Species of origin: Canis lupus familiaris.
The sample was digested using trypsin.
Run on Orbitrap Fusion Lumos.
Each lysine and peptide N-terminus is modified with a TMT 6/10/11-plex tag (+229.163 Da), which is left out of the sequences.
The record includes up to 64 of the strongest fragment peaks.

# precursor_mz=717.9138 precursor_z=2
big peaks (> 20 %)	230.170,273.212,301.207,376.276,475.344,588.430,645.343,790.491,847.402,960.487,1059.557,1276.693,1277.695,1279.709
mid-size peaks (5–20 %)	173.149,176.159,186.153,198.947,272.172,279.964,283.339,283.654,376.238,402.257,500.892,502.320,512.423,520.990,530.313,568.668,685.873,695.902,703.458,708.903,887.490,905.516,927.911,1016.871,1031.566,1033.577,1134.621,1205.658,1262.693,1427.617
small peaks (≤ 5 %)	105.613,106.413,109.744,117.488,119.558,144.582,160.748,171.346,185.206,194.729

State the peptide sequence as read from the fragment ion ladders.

The neutral mass is 1433.813 Da for the 2+ precursor at m/z 717.9138.

y fragments, read from the C-terminus, starting with one water and one proton (19.018):
y1 376.276: +357.258 = K(+229.16)
y2 475.344: +99.068 = V
y3 588.430: +113.086 = L/I
y4 703.458: +115.028 = D
y5 790.491: +87.033 = S
y6 905.516: +115.025 = D
y7 1033.577: +128.061 = Q
y8 1134.621: +101.044 = T
From the last y ion up to MH+: 300.20 = A with the terminal +229.16

b ions: N-terminus first, starting mass one proton (1.007):
b1 301.207: +300.200 = A with the terminal +229.16
b2 402.257: +101.050 = T
b3 530.313: +128.056 = Q
b4 645.343: +115.030 = D
b6 847.402: +202.059 = maybe A + M, or C + V, or D + S; order not shown
b7 960.487: +113.085 = L/I
b8 1059.557: +99.070 = V
Last b ion to MH+ minus water: 357.25 = K(+229.16)

ATQDSDIVK is the matched peptide, and its calculated mass is 1433.813 Da. Telling L from I takes more than these masses.

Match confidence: 0.99
Annotation: 230.170 intact tag | 273.212 a1 | 301.207 b1 | 376.276 y1 | 402.257 b2 | 475.344 y2 | 502.320 a3 | 530.313 b3 | 588.430 y3 | 645.343 b4 | 703.458 y4 | 790.491 y5 | 847.402 b6 | 905.516 y6 | 960.487 b7 | 1031.566 a8 | 1033.577 y7 | 1059.557 b8 | 1134.621 y8